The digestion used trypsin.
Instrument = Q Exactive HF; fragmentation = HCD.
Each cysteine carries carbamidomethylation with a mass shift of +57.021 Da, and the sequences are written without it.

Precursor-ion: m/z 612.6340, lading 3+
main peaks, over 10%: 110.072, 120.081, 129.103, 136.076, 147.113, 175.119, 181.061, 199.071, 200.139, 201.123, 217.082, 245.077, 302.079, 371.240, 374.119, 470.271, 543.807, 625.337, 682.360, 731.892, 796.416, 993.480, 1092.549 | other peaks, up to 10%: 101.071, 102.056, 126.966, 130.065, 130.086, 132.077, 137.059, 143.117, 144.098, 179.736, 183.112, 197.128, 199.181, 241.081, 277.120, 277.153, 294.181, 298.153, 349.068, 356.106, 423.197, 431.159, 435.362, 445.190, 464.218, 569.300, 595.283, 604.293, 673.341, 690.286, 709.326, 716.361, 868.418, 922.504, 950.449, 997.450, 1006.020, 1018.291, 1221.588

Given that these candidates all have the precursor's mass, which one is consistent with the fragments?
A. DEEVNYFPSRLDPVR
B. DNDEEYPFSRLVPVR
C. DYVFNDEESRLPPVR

A fits best.

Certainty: high
Explained peaks: y1+ 175.119, y3+ 371.240, y8++ 470.271, y9++ 543.807, y10++ 625.337, y11++ 682.360, y12++ 731.892, y13++ 796.416, b2+ 245.077, b3+ 374.119, y8-NH3+ 922.504, b3-H2O+ 356.106, a2+ 217.082, internal PV 197.128, internal PSRLD 569.300, immonium E 102.056, immonium F 120.081, immonium Y 136.076